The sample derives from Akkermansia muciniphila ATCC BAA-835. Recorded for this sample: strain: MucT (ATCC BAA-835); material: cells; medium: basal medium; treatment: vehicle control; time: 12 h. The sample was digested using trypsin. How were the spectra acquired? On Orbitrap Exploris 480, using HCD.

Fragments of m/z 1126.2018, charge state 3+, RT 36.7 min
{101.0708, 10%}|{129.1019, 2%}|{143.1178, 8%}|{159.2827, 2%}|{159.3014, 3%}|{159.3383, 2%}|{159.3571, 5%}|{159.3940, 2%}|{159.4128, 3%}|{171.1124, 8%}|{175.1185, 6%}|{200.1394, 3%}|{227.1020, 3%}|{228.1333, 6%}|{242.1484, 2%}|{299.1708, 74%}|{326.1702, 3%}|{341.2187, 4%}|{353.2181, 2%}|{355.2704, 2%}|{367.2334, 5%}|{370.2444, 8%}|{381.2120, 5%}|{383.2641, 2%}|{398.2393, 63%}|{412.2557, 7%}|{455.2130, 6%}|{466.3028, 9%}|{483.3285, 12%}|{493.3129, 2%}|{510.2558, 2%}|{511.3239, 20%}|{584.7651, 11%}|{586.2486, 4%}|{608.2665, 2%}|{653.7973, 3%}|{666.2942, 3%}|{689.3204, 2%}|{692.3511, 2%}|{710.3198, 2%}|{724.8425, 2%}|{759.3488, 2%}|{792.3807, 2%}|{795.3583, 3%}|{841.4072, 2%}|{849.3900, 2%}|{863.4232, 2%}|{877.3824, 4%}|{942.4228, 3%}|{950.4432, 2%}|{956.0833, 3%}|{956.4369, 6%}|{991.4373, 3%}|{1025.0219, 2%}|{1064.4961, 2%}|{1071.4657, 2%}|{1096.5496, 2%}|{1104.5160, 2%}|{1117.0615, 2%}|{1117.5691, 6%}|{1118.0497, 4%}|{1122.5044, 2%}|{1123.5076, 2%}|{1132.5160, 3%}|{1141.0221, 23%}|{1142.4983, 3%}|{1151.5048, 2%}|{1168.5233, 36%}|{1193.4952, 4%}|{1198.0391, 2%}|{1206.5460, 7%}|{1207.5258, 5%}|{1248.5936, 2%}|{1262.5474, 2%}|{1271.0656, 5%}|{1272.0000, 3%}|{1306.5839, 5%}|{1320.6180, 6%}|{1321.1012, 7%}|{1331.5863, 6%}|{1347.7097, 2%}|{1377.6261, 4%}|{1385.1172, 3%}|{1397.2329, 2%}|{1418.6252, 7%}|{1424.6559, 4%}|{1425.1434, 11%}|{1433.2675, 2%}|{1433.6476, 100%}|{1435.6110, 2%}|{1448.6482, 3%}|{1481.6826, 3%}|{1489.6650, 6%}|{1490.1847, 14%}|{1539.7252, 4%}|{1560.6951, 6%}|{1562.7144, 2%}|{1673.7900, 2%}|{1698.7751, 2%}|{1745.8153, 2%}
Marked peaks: {"y1 +R": 175.12, "y5": 692.35, "y6 +C": 795.36, "y7 +F": 942.42, "y8 +E": 1071.47, "y9 +P": 1168.52, "y9^2+": 584.77, "y10 +Y": 1331.59, "y10^2+": 666.29, "y11 +S": 1418.63, "y12 +A": 1489.67, "y13 +A": 1560.70, "y14 +L": 1673.79, "y20^2+": 1141.02, "y21^2+ +M": 1206.55, "y22^2+ +E": 1271.07, "y24^2+ +EV": 1385.12, "y25^2+ +P": 1433.65, "y26^2+ +L": 1490.18, "y27^2+ +V": 1539.73, "b2 +GI": 171.11, "b3 +Q": 299.17, "b4 +V": 398.24, "b5 +L": 511.32, "y9-NH3": 1151.50, "y20-NH3^2+": 1132.52, "y21-NH3^2+": 1198.04, "y22-NH3^2+": 1262.55, "y25-H2O^2+": 1424.66, "y25-NH3^2+": 1425.14, "y26-NH3^2+": 1481.68, "b4-NH3": 381.21, "b5-H2O": 493.31, "a2": 143.12, "a4": 370.24, "a5": 483.33, "QV-CO internal": 200.14, "PE internal": 227.10, "QV internal": 228.13, "IQ internal": 242.15, "PEV internal": 326.17, "IQV internal": 341.22, "PEVE internal": 455.21, "imm Q": 101.07}
Likeliest peptide: GIQVLPEVEMPGHNMALAASYPEFCC(+71.04)NTKR (confidence 70%)